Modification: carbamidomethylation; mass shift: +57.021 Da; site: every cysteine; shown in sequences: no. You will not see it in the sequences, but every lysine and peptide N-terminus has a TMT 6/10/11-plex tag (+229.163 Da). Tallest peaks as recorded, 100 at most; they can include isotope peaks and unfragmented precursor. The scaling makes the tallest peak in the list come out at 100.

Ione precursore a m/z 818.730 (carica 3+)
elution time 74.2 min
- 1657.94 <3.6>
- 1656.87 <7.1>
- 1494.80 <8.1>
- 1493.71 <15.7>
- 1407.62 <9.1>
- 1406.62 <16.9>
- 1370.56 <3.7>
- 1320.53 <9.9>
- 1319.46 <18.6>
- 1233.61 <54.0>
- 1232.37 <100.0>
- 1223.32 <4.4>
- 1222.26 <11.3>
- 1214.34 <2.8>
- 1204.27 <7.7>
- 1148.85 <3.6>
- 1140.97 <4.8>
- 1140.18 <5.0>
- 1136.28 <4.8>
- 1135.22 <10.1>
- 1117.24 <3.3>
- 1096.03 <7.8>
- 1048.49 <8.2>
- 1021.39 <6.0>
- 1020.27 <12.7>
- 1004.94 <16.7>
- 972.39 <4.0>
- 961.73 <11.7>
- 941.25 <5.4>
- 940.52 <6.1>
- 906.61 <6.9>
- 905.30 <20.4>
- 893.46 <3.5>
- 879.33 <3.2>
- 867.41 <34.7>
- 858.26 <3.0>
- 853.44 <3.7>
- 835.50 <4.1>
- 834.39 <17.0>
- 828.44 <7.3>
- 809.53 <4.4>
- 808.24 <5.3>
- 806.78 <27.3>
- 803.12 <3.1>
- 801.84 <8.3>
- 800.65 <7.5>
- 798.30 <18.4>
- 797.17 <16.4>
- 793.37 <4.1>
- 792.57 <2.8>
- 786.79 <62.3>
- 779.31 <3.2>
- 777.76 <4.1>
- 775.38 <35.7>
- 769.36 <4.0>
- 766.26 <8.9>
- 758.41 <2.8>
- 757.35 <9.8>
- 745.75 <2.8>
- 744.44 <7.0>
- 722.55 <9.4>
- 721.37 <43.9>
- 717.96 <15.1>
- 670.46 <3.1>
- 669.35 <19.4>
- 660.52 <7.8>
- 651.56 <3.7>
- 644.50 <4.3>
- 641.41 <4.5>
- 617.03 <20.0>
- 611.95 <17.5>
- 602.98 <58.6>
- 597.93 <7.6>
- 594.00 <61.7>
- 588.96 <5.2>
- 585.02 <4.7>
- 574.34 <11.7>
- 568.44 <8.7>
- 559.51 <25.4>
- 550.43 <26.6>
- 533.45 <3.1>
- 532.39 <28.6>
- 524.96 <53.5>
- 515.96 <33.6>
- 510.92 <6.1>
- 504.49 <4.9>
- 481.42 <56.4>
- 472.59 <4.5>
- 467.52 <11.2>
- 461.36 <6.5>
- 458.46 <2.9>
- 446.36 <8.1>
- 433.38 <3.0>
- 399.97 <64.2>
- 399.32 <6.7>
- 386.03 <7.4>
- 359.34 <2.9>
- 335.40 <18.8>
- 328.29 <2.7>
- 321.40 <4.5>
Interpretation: SGSAHEYSSSPDDAIFQSLAR
How sure: 99%
Alternatives: none
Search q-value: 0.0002
From protein: Carboxypeptidase E (CPE, P16870)
Measured neutral mass: 2453.168 Da
Order not shown by the fragments: S1-S3, P11-D12, L19-R21
Fragment annotation: b5(2+) = 335.40 | y3 = 359.34 | b6(2+) = 399.97 | y4 = 446.36 | b3 = 461.36 | b7(2+) = 481.42 | b8(2+) = 524.96 | b4 = 532.39 | b4+i = 533.45 | y10(2+) or b9(2+) = 568.44 | y5 = 574.34 | b10-18(2+) = 602.98 | b10(2+) = 611.95 | y11(2+) = 617.03 | b5 = 669.35 | b5+i = 670.46 | b12(2+) = 717.96 | y6 = 721.37 | y6+i = 722.55 | b13-18(2+) = 766.26 | b13(2+) = 775.38 | b6 = 798.30 | b14-18(2+) = 801.84 | y7 = 834.39 | y7+i = 835.50 | b15(2+) = 867.41 | y16(2+) = 893.46 | y8 = 905.30 | y17(2+) = 961.73 | b17(2+) = 1004.94 | y9 = 1020.27 | y9+i = 1021.39 | b8 or b18(2+) = 1048.49 | b9 or y10 = 1135.22 | b10 = 1222.26 | b10+i = 1223.32 | y11 = 1232.37 | b11 or y12 = 1319.46 | y13 = 1406.62 | y13+i = 1407.62 | y14 = 1493.71 | y14+i = 1494.80 | y15 = 1656.87 | y15+i = 1657.94

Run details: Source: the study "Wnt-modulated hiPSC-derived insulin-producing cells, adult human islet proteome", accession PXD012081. The analysed material came from Homo sapiens. Cells and islets lysed, FASP digestion, TMT 11-plex labelling, offline basic pH reversed-phase fractionation into 12 fractions; nanoLC (Accucore C18, 2.5 h gradient) on Orbitrap Fusion with multi-notch SPS-MS3 quantification. Sample conditions: run type: fraction series; material: hiPSC-derived pancreatic endocrine cells and adult pancreatic islets (mixed in TMT pool); extract: basic pH reversed-phase peptide fraction. The protein sample was treated with trypsin for digestion. Setup: Orbitrap Fusion, CID. Fragment m/z values are accurate only to about 0.5.